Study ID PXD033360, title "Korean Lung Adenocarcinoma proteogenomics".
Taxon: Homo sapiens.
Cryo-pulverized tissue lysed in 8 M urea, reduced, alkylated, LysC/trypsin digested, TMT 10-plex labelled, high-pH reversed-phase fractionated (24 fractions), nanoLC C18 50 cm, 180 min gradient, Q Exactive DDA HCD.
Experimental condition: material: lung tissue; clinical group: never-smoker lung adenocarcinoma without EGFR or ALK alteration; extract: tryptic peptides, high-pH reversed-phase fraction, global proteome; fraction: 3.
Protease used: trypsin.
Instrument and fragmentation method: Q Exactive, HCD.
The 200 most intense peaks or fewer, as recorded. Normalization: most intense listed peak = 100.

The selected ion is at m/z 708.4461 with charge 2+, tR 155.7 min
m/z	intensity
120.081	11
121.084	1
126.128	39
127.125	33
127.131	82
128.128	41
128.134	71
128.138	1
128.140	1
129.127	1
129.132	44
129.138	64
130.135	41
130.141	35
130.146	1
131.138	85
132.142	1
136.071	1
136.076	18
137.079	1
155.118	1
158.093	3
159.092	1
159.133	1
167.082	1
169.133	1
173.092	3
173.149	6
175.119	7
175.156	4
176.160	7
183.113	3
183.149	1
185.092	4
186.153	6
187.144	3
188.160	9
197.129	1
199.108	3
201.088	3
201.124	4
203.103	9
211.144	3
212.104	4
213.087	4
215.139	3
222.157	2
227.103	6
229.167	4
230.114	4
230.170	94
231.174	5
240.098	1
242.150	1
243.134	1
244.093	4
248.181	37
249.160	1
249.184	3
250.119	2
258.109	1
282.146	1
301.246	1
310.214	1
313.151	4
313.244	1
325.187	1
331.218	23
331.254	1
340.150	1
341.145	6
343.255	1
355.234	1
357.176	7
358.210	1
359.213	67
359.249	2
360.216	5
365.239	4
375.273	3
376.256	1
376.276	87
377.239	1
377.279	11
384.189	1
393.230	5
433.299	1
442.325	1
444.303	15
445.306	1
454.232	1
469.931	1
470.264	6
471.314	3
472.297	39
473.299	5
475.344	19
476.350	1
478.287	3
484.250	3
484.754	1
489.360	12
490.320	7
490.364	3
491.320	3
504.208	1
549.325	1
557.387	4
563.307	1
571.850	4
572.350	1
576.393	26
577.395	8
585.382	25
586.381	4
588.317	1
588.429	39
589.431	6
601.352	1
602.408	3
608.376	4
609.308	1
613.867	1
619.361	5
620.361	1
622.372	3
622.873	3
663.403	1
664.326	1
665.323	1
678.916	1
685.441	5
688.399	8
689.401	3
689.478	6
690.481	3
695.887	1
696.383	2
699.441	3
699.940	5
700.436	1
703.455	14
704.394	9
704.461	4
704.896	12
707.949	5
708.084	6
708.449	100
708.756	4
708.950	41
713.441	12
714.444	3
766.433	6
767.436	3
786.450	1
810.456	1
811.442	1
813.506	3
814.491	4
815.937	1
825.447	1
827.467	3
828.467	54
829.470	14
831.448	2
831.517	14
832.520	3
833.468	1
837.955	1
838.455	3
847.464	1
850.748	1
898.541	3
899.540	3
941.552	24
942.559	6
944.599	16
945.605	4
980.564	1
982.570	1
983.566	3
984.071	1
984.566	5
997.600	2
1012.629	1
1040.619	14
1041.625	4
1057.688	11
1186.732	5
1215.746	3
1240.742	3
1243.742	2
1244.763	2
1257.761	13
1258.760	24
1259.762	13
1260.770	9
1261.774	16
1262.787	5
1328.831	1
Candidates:
1. [TMT6plex]-EILQDLVK[TMT6plex] (near certain)
Modified residues: a TMT 6/10/11-plex tag on the N-terminus and a TMT 6/10/11-plex tag on K8
Cleavages seen: 7 of 7
From protein: Proteasome adapter and scaffold protein ECM29 (ECPAS, Q5VYK3)
Position in protein: 1162-1169
Neutral mass: 1414.878 Da
Residues the ladder does not order: none
Peaks accounted for:
126.128 reporter ion
127.125 reporter ion
127.131 reporter ion
128.128 reporter ion
128.134 reporter ion
128.138 reporter ion
128.140 reporter ion
129.127 reporter ion
129.132 reporter ion
129.138 reporter ion
130.135 reporter ion
130.141 reporter ion
130.146 reporter ion
131.138 reporter ion
132.142 reporter ion isotope
230.170 intact tag
231.174 intact tag isotope
242.150 LQ internal
244.093 QD internal
331.218 a1
355.234 ILQ internal
357.176 LQD internal
359.213 b1
359.249 y1-NH3
360.216 b1 isotope
376.276 y1
377.279 y1 isotope
444.303 a2
445.306 a2 isotope
470.264 ILQD internal
472.297 b2
473.299 b2 isotope
475.344 y2
476.350 y2 isotope
557.387 a3
585.382 b3
586.381 b3 isotope
588.429 y3
589.431 y3 isotope
685.441 y4-H2O
699.441 precursor-H2O++
699.940 precursor-NH3++
700.436 precursor-NH3++ isotope
703.455 y4
704.461 y4 isotope
708.449 precursor++
708.950 precursor++ isotope
713.441 b4
714.444 b4 isotope
810.456 b5-H2O
811.442 b5-NH3
813.506 y5-H2O
814.491 y5-NH3
828.467 b5
829.470 b5 isotope
831.517 y5
832.520 y5 isotope
941.552 b6
942.559 b6 isotope
944.599 y6
945.605 y6 isotope
1012.629 a7
1040.619 b7
1041.625 b7 isotope
1057.688 y7